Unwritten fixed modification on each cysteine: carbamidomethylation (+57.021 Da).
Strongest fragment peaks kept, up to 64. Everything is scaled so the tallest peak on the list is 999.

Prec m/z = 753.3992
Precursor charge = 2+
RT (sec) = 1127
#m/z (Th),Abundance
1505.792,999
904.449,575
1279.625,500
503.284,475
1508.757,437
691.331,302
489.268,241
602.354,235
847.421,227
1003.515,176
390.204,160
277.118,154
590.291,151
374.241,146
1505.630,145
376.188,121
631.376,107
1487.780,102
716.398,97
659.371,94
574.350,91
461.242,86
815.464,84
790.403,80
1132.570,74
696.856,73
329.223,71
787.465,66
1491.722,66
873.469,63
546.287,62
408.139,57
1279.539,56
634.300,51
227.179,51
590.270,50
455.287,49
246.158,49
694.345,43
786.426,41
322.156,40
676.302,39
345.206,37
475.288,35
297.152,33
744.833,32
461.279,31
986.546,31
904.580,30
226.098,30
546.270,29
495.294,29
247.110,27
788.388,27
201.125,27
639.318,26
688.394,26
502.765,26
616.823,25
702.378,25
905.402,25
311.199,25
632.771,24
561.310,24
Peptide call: ILFEVGGVTESQAR
Conf.: 99%
Modified residues: none
Calculated mass: 1504.7886 Da
Precursor error: -3.1 ppm
Matched intensity: 72%
Bond coverage: 12 of 13
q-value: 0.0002
From protein: Large ribosomal subunit protein uL16 (rplP, B2UMT2)
Protein positions: 103-116
Observed mass: 1504.784 Da
Termini: one end was not made by the enzyme
Fragment assignments:
227.179,b2
246.158,y2
277.118,internal FE
374.241,b3
376.188,internal FEV
390.204,internal LFE
461.242,y4
475.288,a4
489.268,internal LFEV
503.284,b4
590.291,y5
602.354,b5
631.376,a6
659.371,b6
691.331,y6
696.856,y13²⁺
716.398,b7
787.465,a8
790.403,y7
815.464,b8
847.421,y8
904.449,y9
1003.515,y10
1132.570,b11
1279.625,y12
1505.792,parent

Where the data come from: Organism of origin: Akkermansia muciniphila ATCC BAA-835. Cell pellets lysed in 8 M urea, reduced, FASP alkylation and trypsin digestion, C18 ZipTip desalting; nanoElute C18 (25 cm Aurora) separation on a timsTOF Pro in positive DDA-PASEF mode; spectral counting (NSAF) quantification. The peptides result from digestion with trypsin. Instrument for these spectra: timsTOF Pro.